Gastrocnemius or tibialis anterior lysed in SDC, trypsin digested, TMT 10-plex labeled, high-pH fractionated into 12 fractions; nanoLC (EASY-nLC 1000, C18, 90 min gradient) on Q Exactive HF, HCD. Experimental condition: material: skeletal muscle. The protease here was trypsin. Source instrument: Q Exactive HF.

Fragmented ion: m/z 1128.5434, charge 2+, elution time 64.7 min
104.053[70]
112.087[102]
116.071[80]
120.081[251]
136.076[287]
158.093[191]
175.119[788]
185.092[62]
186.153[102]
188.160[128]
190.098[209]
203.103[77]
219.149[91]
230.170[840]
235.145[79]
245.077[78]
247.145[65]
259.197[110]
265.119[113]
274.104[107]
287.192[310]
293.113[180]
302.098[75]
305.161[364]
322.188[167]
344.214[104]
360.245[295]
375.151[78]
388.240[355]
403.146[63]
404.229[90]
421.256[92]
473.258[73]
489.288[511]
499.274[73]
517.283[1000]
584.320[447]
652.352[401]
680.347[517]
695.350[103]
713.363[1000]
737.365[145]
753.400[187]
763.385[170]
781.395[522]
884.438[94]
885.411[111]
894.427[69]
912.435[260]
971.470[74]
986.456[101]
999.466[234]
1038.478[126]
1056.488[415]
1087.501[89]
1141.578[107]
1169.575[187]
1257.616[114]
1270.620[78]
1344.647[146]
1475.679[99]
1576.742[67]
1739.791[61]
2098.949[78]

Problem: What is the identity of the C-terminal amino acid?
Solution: It is arginine (R).

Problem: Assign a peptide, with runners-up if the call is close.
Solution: [+229.1629]-GTEYTMSGLTTGDEYVFR, 0.99

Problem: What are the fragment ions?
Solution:
y1: 175.119
y2: 322.188
y3: 421.256
y4: 584.320
y5: 713.363
y7: 885.411
y8: 986.456
y9: 1087.501
y11: 1257.616
y12: 1344.647
y13: 1475.679
y14: 1576.742
y15: 1739.791
b1: 287.192
b2: 388.240
b3: 517.283
b4: 680.347
b5: 781.395
b6: 912.435
b7: 999.466
b8: 1056.488
b9: 1169.575
b10: 1270.620
y1-NH3: 158.093
y2-NH3: 305.161
y3-NH3: 404.229
y5-H2O: 695.350
b3-H2O: 499.274
b5-H2O: 763.385
b6-H2O: 894.427
b8-H2O: 1038.478
a1: 259.197
a2: 360.245
a3: 489.288
a4: 652.352
a5: 753.400
a6: 884.438
a7: 971.470
a9: 1141.578
internal TT-H2O: 185.092
internal TT: 203.103
internal VF-CO: 219.149
internal DE: 245.077
internal VF: 247.145
internal YT: 265.119
internal TGD: 274.104
internal EY: 293.113
internal GDE: 302.098
internal TTGD: 375.151
internal TGDE: 403.146
M immonium: 104.053
R-NH3 immonium: 112.087
F immonium: 120.081
Y immonium: 136.076
whole tag: 230.170

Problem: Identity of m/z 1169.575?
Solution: Identity of m/z 1169.575: b9 - the first 9 residues (GTEYTMSGL), charge 1+.